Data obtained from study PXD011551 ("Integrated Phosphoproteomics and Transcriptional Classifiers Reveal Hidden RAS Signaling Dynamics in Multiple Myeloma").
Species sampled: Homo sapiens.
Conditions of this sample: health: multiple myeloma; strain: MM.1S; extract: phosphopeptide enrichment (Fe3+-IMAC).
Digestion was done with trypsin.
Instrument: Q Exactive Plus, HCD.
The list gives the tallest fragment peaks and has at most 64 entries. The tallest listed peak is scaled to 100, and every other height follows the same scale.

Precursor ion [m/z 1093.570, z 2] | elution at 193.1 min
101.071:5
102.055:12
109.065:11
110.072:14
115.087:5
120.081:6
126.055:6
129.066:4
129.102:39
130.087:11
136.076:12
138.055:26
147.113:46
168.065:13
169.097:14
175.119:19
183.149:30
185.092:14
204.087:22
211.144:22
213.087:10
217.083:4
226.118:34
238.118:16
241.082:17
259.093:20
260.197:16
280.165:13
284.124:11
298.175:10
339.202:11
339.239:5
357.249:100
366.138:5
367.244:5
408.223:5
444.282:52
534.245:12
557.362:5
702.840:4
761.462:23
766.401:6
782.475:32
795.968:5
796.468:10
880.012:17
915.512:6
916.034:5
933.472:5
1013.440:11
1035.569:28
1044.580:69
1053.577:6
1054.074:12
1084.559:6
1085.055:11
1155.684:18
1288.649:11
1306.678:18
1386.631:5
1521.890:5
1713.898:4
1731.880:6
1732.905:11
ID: EEAPAS(+79.97)PLRPLYPQISPLK [99%]
PTMs: phosphorylation on S6 | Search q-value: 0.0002 | Organism: Homo sapiens | Observed mass: 2185.125 Da | Stretches of unproven order: A3-S6, P7-R9, P10-Y12, P13-Q14
Assignments: imm. Q at 101.071, a1 at 102.055, y1-H2O at 129.102, y1-NH3 at 130.087, imm. Y at 136.076, y1 at 147.113, int AP at 169.097, int PL-CO at 183.149, int SP at 185.092, int PL at 211.144, int PQ at 226.118, b2-H2O at 241.082, b2 at 259.093, y2 at 260.197, int ISP-H2O at 280.165, int ISP at 298.175, int PQI at 339.202, y3-H2O at 339.239, y3 at 357.249, int PLR at 367.244, y4 at 444.282, int S(+79.97)PLR at 534.245, y5 at 557.362, b12(2+) at 702.840, y13(2+) at 761.462, b14-H3PO4(2+) at 766.401, y7 at 782.475, y14-H3PO4(2+) at 795.968, y16-H3PO4(2+) at 880.012, b9-H3PO4 at 933.472, b9-H2O at 1013.440, precursor-H3PO4(2+) at 1044.580, precursor-H2O(2+) at 1084.559, precursor-NH3(2+) at 1085.055, y10 at 1155.684, b12-H3PO4 at 1306.678, b12-H2O at 1386.631